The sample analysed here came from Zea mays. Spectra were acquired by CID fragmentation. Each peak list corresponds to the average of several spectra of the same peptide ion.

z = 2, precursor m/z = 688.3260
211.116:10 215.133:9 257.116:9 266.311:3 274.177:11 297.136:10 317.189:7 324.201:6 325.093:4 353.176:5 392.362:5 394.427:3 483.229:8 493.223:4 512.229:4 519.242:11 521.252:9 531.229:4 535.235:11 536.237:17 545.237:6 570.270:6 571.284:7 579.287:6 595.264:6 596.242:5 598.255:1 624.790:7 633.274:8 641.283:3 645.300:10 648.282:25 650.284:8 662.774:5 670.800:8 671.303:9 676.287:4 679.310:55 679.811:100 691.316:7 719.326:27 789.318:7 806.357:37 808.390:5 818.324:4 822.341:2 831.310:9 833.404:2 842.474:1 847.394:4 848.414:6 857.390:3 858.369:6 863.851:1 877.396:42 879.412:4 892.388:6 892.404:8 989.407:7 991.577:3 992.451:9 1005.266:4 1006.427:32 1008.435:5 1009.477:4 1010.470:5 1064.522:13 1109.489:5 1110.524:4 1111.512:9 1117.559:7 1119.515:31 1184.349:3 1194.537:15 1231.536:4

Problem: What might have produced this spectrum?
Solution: QQLEASAESDAAR
Probability: 99%

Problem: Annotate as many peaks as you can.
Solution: b2 = 257.116; y3 = 317.189; b3-NH3 = 353.176; y5 = 519.242; b5 = 570.270; y6 = 648.282; p-H2O++ = 679.310; p-NH3++ = 679.811; y7 = 719.326; y8-NH3 = 789.318; y8 = 806.357; b8 = 857.390; y9 = 877.396; y10-NH3 = 989.407; y10 = 1006.427; y11 = 1119.515

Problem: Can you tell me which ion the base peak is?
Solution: The peak at m/z 679.811 belongs to p-NH3++, i.e. the whole peptide after loss of ammonia.

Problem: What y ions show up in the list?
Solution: y3, y5, y6, y7, y8, y9, y10 and y11.

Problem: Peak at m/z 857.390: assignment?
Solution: m/z 857.390, ion b8, the first 8 residues (QQLEASAE), charge 1+.

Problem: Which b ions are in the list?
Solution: b2, b5 and b8.